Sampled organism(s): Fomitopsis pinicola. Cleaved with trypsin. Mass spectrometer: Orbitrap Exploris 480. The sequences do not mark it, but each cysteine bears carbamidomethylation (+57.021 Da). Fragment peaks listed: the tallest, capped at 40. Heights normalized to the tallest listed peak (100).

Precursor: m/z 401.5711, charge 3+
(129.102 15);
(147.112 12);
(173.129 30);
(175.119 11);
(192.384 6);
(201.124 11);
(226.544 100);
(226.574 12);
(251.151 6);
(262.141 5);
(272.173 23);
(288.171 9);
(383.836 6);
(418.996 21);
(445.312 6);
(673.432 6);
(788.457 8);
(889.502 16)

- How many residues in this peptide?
  11 amino acid residues.

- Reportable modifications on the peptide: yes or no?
  No, nothing to report.

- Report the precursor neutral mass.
  That works out to 1201.691 Da: (m/z − 1.00728) × 3.

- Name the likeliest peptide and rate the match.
  LSITDLDLKGK
Match probability: 99%

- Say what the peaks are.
  - 147.112: y1
- 445.312: y4
- 673.432: y6
- 788.457: y7
- 889.502: y8
- 201.124: b2
- 129.102: y1-H2O
- 173.129: a2